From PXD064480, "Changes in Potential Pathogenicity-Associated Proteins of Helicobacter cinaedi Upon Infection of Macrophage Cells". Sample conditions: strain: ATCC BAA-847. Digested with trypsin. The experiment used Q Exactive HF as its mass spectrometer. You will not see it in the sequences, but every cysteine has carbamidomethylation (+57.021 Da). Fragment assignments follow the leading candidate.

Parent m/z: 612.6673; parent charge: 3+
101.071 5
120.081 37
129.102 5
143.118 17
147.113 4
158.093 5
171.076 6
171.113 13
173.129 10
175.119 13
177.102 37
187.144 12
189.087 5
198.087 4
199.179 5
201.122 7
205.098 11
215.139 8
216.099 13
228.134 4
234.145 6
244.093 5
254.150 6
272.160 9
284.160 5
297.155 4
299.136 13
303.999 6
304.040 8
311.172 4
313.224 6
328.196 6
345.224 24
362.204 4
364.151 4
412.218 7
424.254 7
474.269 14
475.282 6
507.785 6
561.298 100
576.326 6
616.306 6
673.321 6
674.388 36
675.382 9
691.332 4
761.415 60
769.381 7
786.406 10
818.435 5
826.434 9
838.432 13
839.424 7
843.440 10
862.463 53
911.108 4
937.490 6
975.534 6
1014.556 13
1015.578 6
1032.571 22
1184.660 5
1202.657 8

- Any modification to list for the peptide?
  Nope.

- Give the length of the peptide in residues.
  18 residues.

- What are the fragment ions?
  101.071,immonium Q
120.081,immonium F
143.118,int IG-CO
158.093,y1-NH3
171.076,int TS-H2O
171.113,int IG
173.129,int SI-CO
175.119,y1
177.102,a2
187.144,int TI-CO
189.087,int TS
198.087,int SQ-H2O
201.122,int SI
205.098,b2
215.139,int TI
216.099,int SQ
228.134,int GIG
254.150,int TIG-H2O
272.160,int TIG
328.196,y3-NH3
345.224,y3
474.269,y4
507.785,y10-H2O^2
561.298,y5
616.306,b6-H2O
673.321,b7-H2O
674.388,y6
691.332,b7
761.415,y7
786.406,b8-H2O
843.440,b9-H2O
862.463,y8
975.534,y9
1014.556,y10-H2O
1032.571,y10
1184.660,y12-H2O
1202.657,y12

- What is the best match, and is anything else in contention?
  GFSQTIGIGLTSISEGLR
Confidence: secure

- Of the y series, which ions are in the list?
  y1, y3, y4, y5, y6, y7, y8, y9, y10 and y12.

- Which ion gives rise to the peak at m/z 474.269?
  m/z 474.269 represents y4, namely the last 4 residues (EGLR), charge 1+.

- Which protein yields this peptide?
  Coproporphyrinogen-III oxidase (hemN_1, A0AAI8QFA6), residues 318 to 335.

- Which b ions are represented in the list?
  b2 and b7.